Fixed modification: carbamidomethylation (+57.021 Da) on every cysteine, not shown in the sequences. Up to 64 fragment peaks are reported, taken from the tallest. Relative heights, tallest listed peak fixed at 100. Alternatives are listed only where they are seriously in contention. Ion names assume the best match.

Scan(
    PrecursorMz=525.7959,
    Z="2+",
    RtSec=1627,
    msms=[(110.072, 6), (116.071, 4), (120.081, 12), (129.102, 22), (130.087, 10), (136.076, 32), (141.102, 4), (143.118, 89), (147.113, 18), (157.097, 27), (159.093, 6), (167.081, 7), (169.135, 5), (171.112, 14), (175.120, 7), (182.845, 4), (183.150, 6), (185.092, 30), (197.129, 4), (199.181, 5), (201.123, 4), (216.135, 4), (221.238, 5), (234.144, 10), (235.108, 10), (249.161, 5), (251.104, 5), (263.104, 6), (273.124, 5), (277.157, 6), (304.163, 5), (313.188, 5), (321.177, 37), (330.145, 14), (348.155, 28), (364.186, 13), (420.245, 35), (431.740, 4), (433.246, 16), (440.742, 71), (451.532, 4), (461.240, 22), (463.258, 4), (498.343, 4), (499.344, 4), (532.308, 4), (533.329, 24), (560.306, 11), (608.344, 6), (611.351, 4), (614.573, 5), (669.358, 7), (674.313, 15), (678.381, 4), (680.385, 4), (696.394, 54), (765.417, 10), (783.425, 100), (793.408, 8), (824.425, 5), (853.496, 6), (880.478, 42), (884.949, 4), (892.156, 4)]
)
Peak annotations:
ion	m/z
y1 +K	147.113
y2 +S	234.144
y3 +S	321.177
y4 +V	420.245
y5 +I	533.329
y6 +Y	696.394
y7 +S	783.425
y8 +P	880.478
y8++	440.742
b2 +GI	171.112
y1-H2O	129.102
y1-NH3	130.087
y2-H2O	216.135
y6-H2O	678.381
y7-H2O	765.417
y8-H2O++	431.740
a2	143.118
int. PS-CO	157.097
int. PS-H2O	167.081
int. PS	185.092
int. YI-CO	249.161
int. SY	251.104
int. YI	277.157
int. PSY-H2O	330.145
int. PSY	348.155
int. SYI	364.186
int. IPSY	461.240
int. SYIV	463.258
int. PSYIV	560.306
Y immonium	136.076
Top candidate: GIPSYIVSSK (firm, 99%)
Error: +1.5 ppm
Explained intensity: 79%
Backbone bonds with an ion: 8 of 9
Source protein: Dihydrolipoyllysine-residue acetyltransferase component of pyruvate dehydrogenase complex, mitochondrial (LAT1, P12695)
Taxon: Saccharomyces cerevisiae
Measured neutral mass: 1049.577 Da
Cleavage: one end was not made by the enzyme
Stretches of unproven order: G1-I2

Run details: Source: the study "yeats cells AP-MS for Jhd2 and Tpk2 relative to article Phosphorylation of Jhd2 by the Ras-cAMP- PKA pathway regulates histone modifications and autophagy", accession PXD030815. The sample comes from Saccharomyces cerevisiae. Sample details: material: affinity-purified protein complexes from cell lysate; medium: YPD rich medium; time: grown to OD600 1.0; extract: anti-FLAG or IgG bead affinity purification, on-bead trypsin digest. The digest was prepared with trypsin. These are HCD spectra acquired on Q Exactive HF.